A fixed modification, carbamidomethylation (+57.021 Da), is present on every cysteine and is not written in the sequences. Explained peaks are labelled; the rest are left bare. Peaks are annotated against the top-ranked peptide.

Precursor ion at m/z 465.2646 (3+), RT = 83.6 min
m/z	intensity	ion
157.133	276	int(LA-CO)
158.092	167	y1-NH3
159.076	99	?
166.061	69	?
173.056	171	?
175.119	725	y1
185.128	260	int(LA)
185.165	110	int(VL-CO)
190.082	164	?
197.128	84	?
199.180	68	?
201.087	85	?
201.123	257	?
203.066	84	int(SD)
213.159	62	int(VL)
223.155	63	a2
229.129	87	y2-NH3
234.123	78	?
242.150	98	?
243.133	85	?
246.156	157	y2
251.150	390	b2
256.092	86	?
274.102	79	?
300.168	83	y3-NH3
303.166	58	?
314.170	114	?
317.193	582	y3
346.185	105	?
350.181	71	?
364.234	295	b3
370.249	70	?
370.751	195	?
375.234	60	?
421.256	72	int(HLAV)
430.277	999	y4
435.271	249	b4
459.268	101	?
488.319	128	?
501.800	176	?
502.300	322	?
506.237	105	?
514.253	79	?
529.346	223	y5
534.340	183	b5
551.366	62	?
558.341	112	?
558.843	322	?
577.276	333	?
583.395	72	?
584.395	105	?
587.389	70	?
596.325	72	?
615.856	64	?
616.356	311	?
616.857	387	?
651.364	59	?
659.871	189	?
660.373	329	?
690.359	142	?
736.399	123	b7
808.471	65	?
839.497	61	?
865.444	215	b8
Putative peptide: IHLAVSDEVLAAR
ID confidence: high, 99%
Calculated mass: 1392.7725 Da; Precursor mass error: -0.4 ppm; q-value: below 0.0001; Species: Ruegeria pomeroyi; Residues whose order the peaks leave open: I1-H2, S6-D7
Likely co-fragmented peptide: LRIPAQEVILSR/3 at m/z 465.62, with 375.234 is y3; 488.319 is y4; 551.366 is b5; 587.389 is y5; 808.471 is b7

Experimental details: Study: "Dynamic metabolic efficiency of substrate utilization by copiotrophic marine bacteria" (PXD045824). The study's record names Alteromonas macleodii and Ruegeria pomeroyi DSS-3. Sample conditions: strain: DSS-3; material: cells; medium: acetate. The peptides come from proteins digested with trypsin. Instrument of acquisition: Orbitrap Fusion.